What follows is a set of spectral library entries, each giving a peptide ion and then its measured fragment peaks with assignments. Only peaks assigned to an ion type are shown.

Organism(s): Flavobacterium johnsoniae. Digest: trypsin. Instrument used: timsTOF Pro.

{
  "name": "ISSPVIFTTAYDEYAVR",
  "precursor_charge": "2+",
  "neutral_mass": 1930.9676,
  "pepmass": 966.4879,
  "mzs": [1644.829,484.279,915.418,752.349,597.364,466.263,371.193,866.438,726.419,1087.512,1335.631,270.143,579.349,1188.557,284.161,724.853,659.811,744.422,857.420],
  "intensities": [100,53,51,49,48,48,45,40,31,28,24,18,18,16,14,14,14,14,14],
  "annotation": ["y14","b5","y7","y6","b6","b5-H2O","internal SSPV","y15(2+)","b7-H2O","y9","y11","b3-H2O","b6-H2O","y10","internal SPV","y12(2+)","y11-NH3(2+)","b7","y15-H2O(2+)"]
}
Confidence: 99%

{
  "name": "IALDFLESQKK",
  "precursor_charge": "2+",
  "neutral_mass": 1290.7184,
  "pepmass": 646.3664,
  "mzs": [1291.723,619.336,994.523,490.296,589.819,732.425,1107.615,879.488,554.310,413.233,489.271,497.770,532.315,560.308],
  "intensities": [100,62,24,21,17,17,16,15,13,5,5,4,4,4],
  "annotation": ["p","y5","y8","y4","y10(2+)","y6","y9","y7","y9(2+)","b4","internal LDFL","y8(2+)","a5","b5"]
}
Confidence: 99%